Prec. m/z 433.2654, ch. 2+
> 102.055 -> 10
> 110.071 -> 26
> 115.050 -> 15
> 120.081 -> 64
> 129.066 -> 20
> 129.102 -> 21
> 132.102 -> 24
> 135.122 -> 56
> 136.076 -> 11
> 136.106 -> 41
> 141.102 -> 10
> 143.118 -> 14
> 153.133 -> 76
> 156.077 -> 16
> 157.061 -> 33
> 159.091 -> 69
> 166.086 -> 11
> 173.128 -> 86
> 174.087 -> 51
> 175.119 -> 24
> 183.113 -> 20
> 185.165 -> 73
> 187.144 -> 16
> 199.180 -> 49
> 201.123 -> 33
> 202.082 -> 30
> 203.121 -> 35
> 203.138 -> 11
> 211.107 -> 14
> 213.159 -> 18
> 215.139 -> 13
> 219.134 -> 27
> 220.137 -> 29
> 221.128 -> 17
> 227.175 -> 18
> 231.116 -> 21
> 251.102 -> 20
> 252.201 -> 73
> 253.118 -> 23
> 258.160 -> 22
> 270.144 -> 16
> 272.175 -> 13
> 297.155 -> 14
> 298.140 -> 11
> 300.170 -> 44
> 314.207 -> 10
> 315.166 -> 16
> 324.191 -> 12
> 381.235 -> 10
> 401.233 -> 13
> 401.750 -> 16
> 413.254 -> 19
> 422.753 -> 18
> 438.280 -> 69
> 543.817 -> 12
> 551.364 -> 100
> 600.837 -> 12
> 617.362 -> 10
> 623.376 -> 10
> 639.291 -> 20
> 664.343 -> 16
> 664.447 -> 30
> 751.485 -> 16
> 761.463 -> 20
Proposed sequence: NSLLWVK[Label:13C(6)]
Estimated probability: 0.50
Other candidates: NSILWVK[Label:13C(6)] [0.50]
Precursor neutral mass: 864.516 Da
What each peak is (best match): y1-H2O (135.122); y1-NH3 (136.106); y1 (153.133); W immonium (159.091); a2 (174.087); b2 (202.082); y2 (252.201); b3-H2O (297.155); b3-NH3 (298.140); internal-SLL (314.207); b3 (315.166); internal-LLW (413.254); y3 (438.280); y4 (551.364); y5 (664.447); y6 (751.485)

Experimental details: Species: Mus musculus. Recorded for this sample: treatment: pulsed SILAC heavy lysine diet. Digestion protease: trypsin. MS/MS fragmentation: HCD.